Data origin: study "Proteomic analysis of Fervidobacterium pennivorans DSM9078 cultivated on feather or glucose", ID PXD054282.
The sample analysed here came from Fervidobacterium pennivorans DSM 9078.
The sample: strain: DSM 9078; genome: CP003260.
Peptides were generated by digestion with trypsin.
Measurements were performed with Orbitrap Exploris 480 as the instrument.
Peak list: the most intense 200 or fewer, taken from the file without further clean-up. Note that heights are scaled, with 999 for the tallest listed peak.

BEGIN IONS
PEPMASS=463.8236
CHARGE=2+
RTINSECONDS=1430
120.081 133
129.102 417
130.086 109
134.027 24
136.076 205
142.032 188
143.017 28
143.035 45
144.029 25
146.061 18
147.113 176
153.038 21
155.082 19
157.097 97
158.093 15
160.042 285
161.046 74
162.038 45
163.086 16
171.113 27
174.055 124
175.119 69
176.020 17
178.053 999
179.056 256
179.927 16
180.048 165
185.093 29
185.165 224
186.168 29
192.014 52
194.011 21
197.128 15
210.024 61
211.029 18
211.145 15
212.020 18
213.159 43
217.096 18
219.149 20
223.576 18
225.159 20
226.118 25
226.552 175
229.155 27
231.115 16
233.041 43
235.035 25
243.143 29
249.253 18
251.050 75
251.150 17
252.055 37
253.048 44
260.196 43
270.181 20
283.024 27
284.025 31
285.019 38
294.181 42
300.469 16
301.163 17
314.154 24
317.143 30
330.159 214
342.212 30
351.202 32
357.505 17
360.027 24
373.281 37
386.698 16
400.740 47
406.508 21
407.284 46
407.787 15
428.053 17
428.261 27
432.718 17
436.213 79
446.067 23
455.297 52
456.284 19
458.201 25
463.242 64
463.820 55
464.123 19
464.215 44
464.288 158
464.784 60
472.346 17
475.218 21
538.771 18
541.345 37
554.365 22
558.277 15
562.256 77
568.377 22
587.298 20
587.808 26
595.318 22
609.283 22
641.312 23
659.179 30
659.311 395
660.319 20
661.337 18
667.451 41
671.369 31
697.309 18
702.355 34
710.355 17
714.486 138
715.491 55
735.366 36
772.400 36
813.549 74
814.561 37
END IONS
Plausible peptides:
1. IVNKVILK: 0.99
Elemental formula: C44H83N11O10 | Calculated monoisotopic mass: 925.6324 Da | Precursor error: +0.2 ppm | Explained intensity: 21% | Cleavages seen: 6 of 7 | Species: Fervidobacterium pennivorans | Precursor neutral mass: 925.633 Da
Labelled peaks: y1-H2O (129.102), y1-NH3 (130.086), y1 (147.113), a2 (185.165), a2 13C (186.168), b2 (213.159), b4-H2O++ (219.149), y2 (260.196), y3 (373.281), y7++ (407.284), y7++ 13C (407.787), b4 (455.297), prec++ (463.820), y4 (472.346), b5 (554.365), b6 (667.451), y6 (714.486), y6 13C (715.491), y7 (813.549)